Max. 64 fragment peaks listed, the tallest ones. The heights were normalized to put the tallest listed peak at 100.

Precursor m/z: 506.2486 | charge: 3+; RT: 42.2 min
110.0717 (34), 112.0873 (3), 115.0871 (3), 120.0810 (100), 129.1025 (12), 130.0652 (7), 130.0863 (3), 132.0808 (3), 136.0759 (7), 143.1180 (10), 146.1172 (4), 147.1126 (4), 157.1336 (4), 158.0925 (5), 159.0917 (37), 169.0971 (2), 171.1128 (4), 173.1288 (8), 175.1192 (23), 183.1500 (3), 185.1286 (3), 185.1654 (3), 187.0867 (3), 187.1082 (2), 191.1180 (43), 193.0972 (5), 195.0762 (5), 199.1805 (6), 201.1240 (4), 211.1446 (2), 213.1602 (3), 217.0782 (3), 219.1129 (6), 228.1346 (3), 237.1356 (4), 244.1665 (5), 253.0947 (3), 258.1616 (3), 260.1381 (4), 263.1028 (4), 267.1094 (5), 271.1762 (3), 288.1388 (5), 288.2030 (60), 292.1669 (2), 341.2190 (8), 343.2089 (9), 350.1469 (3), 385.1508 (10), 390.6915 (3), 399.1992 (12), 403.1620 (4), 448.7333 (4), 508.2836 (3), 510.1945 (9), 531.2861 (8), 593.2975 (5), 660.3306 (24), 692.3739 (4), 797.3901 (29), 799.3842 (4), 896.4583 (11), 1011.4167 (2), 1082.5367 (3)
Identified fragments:
175.1192  y_1
288.2030  y_2
531.2861  y_4
660.3306  y_5
797.3901  y_6
399.1992  y_6(2+)
896.4583  y_7
448.7333  y_7(2+)
1082.5367  y_8
219.1129  b_2
158.0925  y_1-17
271.1762  y_2-17
191.1180  a_2
237.1356  VH internal
263.1028  FD internal
267.1094  HE internal
385.1508  DTW-18 internal
403.1620  DTW internal
510.1945  HEQD internal
110.0717  immonium H
112.0873  immonium R-17
120.0810  immonium F
159.0917  immonium W
Putative peptide: AFDTWVHEQDLR (0.90)
Error: +8.8 ppm; Share of listed intensity explained: 71%; Cleavages seen: 8 of 11; Species: Streptomyces peucetius; Observed mass: 1515.724 Da; Stretches of unproven order: A1-F2, D3-T4, Q9-D10

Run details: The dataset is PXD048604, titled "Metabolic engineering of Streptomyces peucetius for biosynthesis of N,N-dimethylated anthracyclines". Sample origin: Streptomyces peucetius subsp. caesius. The digest was prepared with trypsin. Instrument: Q Exactive HF; fragmentation: HCD.